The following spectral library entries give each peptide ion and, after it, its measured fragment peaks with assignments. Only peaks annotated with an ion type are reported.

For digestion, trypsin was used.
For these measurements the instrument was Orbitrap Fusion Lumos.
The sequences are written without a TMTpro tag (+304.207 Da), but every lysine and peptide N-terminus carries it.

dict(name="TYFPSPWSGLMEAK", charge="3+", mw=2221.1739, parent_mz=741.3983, mz=[120.0804, 233.0950, 256.1436, 258.1443, 261.0898, 284.1386, 305.2141, 353.1592, 371.1704, 406.2623, 428.1926, 451.3190, 522.3562, 541.3295, 569.3243, 633.3896, 651.3989, 688.3985, 716.3926, 782.4379, 813.4442, 872.4817, 882.4651, 895.5225, 900.4763, 952.5450, 1039.5785, 1183.6078, 1225.6584, 1327.6677, 1328.6703], I=[71, 30, 200, 34, 64, 205, 75, 79, 80, 149, 59, 561, 666, 50, 370, 73, 564, 167, 1000, 439, 47, 84, 404, 41, 745, 91, 81, 22, 20, 44, 45], ion=["immonium F", "int. ME-CO", "int. PW-CO", "int. SGL", "int. ME", "int. PW", "intact tag", "int. SPW-H2O", "int. SPW", "b1", "int. PWSG", "y1", "y2", "a2", "b2", "y3-H2O", "y3", "a3", "b3", "y4", "b4", "a5", "b5-H2O", "y5", "b5", "y6", "y7", "b7", "y8", "b9", "b9 isotope"])
Confidence in the match: near certain

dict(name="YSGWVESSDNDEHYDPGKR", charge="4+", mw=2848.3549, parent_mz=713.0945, mz=[159.0913, 229.1179, 305.2136, 372.7377, 381.2505, 416.1548, 440.2833, 468.2771, 545.1982, 555.3094, 584.3315, 588.8254, 594.3181, 612.3303, 653.3465, 761.4936, 767.8824, 770.4133, 798.4091, 825.3926, 868.9071, 876.5189, 897.4780, 903.9179, 912.4245, 967.9394, 976.9482, 1026.5140, 1036.4264, 1039.5841, 1044.9375, 1673.7281], I=[161, 25, 41, 28, 1000, 52, 18, 92, 30, 69, 20, 76, 33, 373, 79, 373, 58, 171, 448, 60, 59, 15, 108, 32, 111, 38, 84, 59, 22, 22, 65, 14], ion=["immonium W", "int. VE", "intact tag", "y4-NH3++", "y4++", "int. HYD", "a1", "b1", "int. DEHY", "b2", "a3", "y7++", "b3-H2O", "b3", "y8++", "y4", "y10++", "a4", "b4", "y11++", "y12++", "y5", "b5", "y13-NH3++", "y13++", "y14-H2O++", "y14++", "b6", "b15-NH3++", "y6", "b15++", "b12"])
Confidence in the match: near certain

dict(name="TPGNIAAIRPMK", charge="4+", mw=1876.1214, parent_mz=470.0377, mz=[269.1234, 305.2137, 340.2103, 341.2284, 378.2663, 406.2617, 412.2647, 418.2609, 451.3197, 474.8026, 510.3204, 545.8387, 560.3357, 602.3820, 646.3842, 674.3780, 679.4118, 787.4618, 818.4860, 841.4725, 858.4965, 912.5123, 929.5342, 1042.6228], I=[128, 74, 34, 46, 61, 811, 63, 44, 155, 192, 678, 1000, 305, 108, 91, 776, 185, 35, 26, 13, 118, 29, 185, 22], ion=["int. PGN", "intact tag", "y3++", "int. AIR", "a1", "b1", "int. AAIR", "y4++", "y1", "y5++", "y6++", "y7++", "b3", "y8++", "a4", "b4", "y3", "b5", "y4-NH3", "b6-NH3", "b6", "b7-NH3", "b7", "b8"])
Confidence in the match: near certain

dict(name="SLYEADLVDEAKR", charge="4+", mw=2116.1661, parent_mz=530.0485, mz=[136.0754, 265.1178, 293.1127, 298.1027, 300.1548, 305.2142, 316.1137, 339.7328, 364.2514, 392.2459, 404.2534, 461.7670, 477.3348, 487.3204, 505.3300, 511.3009, 567.8424, 625.3563, 640.3993, 660.8746, 668.3930, 725.3953, 797.4354, 922.5288, 983.4974], I=[652, 33, 68, 27, 29, 69, 39, 68, 35, 435, 279, 217, 160, 113, 1000, 432, 457, 512, 120, 493, 541, 279, 251, 37, 83], ion=["immonium Y", "int. YE-CO", "int. YE", "int. EAD-H2O", "int. ADL", "intact tag", "int. EAD", "y3++", "a1", "b1", "y4++", "y5++", "a2", "b2-H2O", "b2", "y6++", "y7++", "y8++", "a3", "y9++", "b3", "y10++", "b4", "y5", "b6"])
Confidence in the match: near certain